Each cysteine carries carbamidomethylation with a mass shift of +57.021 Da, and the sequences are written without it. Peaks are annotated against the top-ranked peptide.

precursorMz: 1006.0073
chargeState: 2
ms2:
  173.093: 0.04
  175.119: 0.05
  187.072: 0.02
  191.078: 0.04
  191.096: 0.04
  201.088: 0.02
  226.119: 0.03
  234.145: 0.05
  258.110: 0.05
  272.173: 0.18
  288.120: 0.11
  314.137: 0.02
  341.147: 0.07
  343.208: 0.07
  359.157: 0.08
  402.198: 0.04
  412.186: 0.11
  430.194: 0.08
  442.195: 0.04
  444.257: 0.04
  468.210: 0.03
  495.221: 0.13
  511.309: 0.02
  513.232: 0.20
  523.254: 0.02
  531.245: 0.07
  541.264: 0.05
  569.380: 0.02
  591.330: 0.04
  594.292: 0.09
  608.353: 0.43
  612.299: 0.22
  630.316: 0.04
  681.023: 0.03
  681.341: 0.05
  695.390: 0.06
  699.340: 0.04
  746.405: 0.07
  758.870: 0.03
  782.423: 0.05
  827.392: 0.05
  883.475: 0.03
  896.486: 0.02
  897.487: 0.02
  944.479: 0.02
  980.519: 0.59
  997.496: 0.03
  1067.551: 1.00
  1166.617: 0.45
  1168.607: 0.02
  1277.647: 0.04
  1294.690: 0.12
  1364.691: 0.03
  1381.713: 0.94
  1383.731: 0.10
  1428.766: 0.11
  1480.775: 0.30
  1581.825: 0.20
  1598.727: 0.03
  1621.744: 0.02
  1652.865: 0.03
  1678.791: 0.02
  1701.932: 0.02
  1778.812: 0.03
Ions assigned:
173.093 → b2
175.119 → y1
187.072 → int(AD)
258.110 → int(ADA)
272.173 → y2
288.120 → b3
341.147 → b4-H2O
343.208 → y3
359.157 → b4
402.198 → a5
412.186 → b5-H2O
430.194 → b5
513.232 → b6-H2O
531.245 → b6
591.330 → y6-NH3
608.353 → y6
612.299 → b7-H2O
630.316 → b7
695.390 → y7
699.340 → b8-H2O
782.423 → y8
827.392 → b9-H2O
883.475 → y9
944.479 → b10
980.519 → y10
997.496 → p-NH3^2
1067.551 → y11
1166.617 → y12
1277.647 → y13-NH3
1294.690 → y13
1364.691 → y14-NH3
1381.713 → y14
1480.775 → y15
1581.825 → y16
1652.865 → y17
Ranked matches:
1. TADAATVSQVSPTSSPPAAPR (prob. 99%)
Modifications: none
Precursor mass error: -0.9 ppm
Matched intensity: 83%
Bonds covered: 17 of 20
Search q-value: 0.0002
Source protein: 3-hydroxybutyryl-CoA dehydrogenase (mmgB1, A0ABY3YV66)
Position in protein: 10-30
Taxon: Streptomyces rimosus
Observed mass: 2010.000 Da
Residues the ladder does not order: T1-A2, P16-A18

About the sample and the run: The sample derives from Streptomyces rimosus subsp. rimosus. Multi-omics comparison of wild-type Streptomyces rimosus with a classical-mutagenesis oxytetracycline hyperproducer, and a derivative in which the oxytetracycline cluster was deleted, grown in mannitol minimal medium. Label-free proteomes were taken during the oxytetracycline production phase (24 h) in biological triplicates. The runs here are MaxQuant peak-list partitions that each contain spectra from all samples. Sample conditions: material: cells. Proteins were subjected to digestion with trypsin. The instrument was Q Exactive HF. These are deconvoluted peaks, so an ion of higher charge, the precursor included, can appear at its 1+ m/z.